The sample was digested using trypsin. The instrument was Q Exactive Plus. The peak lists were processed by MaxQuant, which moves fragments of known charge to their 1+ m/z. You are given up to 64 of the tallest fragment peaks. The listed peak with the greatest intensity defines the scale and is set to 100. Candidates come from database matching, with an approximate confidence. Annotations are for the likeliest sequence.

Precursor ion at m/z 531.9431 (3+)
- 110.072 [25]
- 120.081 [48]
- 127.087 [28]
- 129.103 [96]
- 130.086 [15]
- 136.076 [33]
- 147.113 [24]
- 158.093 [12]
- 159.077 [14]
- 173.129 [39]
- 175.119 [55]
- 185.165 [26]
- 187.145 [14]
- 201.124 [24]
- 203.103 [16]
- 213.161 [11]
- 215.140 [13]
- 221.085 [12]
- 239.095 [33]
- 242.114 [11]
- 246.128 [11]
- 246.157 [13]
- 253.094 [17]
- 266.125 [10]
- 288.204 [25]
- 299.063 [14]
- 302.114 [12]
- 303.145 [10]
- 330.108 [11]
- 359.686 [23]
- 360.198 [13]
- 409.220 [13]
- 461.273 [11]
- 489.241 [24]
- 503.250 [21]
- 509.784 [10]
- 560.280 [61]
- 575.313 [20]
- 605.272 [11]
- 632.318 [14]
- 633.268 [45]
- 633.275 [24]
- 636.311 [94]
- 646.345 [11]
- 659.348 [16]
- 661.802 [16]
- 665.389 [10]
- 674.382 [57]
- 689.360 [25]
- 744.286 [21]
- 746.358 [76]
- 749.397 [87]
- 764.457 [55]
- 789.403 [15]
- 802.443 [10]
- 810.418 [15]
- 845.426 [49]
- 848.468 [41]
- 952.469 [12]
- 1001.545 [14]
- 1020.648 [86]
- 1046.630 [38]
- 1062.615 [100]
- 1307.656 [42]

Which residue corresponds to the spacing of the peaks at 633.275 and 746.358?
Between the peaks lies a gap of 113.083, matching leucine or isoleucine (L/I), for which the residue mass is 113.084.

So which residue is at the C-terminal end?
It is arginine (R).

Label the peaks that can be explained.
636.311 is y5; 749.397 is y6; 746.358 is b6; 175.119 is y1; 845.426 is b7; 120.081 is Imm-F; 848.468 is y7; 110.072 is Imm-H; 489.241 is y4; 633.275 is b5; 203.103 is a2; 360.198 is y3; 246.157 is y2; 158.093 is y1-NH3

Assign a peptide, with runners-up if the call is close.
TEHQHLVIFENAR
Reliability: confident

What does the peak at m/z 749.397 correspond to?
Ion: y6. m/z: 749.397. Corresponds to the last 6 residues (IFENAR), charge 1+.

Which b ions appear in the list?
b5, b6 and b7.